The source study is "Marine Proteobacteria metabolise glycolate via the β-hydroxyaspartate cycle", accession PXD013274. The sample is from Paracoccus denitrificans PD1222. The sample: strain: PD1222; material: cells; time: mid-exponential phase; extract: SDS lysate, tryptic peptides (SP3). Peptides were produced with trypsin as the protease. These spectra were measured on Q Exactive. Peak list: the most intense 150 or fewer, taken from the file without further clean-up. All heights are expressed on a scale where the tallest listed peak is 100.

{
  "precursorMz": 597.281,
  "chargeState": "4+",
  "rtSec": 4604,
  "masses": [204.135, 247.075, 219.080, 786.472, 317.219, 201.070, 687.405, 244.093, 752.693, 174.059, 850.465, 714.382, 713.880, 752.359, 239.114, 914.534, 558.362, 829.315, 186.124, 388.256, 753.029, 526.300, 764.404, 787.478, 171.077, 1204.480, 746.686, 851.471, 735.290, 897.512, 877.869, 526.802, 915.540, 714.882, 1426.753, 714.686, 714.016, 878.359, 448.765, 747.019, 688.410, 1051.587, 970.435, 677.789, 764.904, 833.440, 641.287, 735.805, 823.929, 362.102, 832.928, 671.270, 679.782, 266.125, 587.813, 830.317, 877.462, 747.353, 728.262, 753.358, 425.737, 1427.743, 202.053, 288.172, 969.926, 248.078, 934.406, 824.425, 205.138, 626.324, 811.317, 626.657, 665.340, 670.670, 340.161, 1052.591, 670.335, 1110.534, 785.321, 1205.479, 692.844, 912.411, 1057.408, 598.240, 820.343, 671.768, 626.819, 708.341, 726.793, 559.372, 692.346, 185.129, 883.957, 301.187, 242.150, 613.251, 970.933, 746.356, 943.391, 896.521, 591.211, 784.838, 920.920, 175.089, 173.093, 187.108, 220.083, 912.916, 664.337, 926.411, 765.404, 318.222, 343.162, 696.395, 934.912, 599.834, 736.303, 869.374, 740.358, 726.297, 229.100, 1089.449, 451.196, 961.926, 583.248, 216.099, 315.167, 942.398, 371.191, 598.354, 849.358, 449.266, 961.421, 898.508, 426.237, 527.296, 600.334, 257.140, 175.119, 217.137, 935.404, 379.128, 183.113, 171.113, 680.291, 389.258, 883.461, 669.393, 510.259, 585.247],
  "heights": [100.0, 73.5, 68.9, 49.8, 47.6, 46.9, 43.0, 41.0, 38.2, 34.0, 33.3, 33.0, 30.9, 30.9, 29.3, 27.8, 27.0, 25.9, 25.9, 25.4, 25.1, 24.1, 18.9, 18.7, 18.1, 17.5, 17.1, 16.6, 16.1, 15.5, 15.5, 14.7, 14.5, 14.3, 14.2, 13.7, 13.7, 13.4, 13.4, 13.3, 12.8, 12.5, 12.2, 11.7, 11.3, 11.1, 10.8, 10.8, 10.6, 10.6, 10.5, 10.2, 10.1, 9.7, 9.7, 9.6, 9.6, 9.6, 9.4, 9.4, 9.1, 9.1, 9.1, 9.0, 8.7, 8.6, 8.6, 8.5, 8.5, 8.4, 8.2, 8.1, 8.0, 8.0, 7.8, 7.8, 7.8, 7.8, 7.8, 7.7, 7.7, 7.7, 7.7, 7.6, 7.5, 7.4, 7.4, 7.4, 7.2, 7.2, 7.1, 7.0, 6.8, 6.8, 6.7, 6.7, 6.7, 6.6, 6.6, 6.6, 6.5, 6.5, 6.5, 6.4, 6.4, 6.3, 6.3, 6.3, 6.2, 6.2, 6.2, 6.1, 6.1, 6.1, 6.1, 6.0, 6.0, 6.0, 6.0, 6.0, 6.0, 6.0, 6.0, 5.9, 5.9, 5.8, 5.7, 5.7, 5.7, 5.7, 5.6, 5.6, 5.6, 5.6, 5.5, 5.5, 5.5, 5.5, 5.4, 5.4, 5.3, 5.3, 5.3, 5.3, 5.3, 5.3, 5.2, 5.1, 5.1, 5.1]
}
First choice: MDMDQTHTPMFHQVEGLALGK
Assignment confidence: very strong
Elemental formula: C102H160N28O32S3 | Explained intensity: 59% | Measured neutral mass: 2385.095 Da | Order not shown by the fragments: D4-Q5, G20-K21
Marked peaks: y2 = 204.14; b2 = 247.08; a2 = 219.08; y8 = 786.47; y3 = 317.22; y7 = 687.41; internal DQ = 244.09; y20+++ iso1 = 752.69; y13++ iso1 = 714.38; y13++ = 713.88; y20+++ = 752.36; internal TH = 239.11; y9 = 914.53; y6 = 558.36; y2-H2O = 186.12; y4 = 388.26; y20+++ iso2 = 753.03; y10++ = 526.30; y14++ = 764.40; y8 iso1 = 787.48; y9-NH3 = 897.51; y10++ iso1 = 526.80; y9 iso1 = 915.54; y13++ iso2 = 714.88; y13 = 1426.75; y19+++ = 714.02; y9-H2O++ = 448.77; y7 iso1 = 688.41; y10 = 1051.59; y14++ iso1 = 764.90; internal PMFHQ = 641.29; y15-H2O++ = 823.93; internal DMD = 362.10; y15++ = 832.93; internal HQ = 266.13; y20+++ iso3 = 753.36; b2 iso1 = 248.08; y15-H2O++ iso1 = 824.43; y2 iso1 = 205.14; y18+++ iso1 = 670.67; internal THT = 340.16; y10 iso1 = 1052.59; y18+++ = 670.34; b9 = 1057.41; internal LA = 185.13; y16++ iso1 = 883.96; internal GLA = 242.15; b16++ = 943.39; y9-H2O = 896.52; y2-NH3 = 187.11; a2 iso1 = 220.08; y14++ iso2 = 765.40; y3 iso1 = 318.22; y11++ = 599.83; internal PMFHQV = 740.36; internal PM = 229.10; internal DQ-CO = 216.10; internal EGLA = 371.19; y9-H2O++ iso1 = 449.27; y9-NH3 iso1 = 898.51; y11++ iso1 = 600.33; internal GL = 171.11; y4 iso1 = 389.26; y16++ = 883.46; y7-H2O = 669.39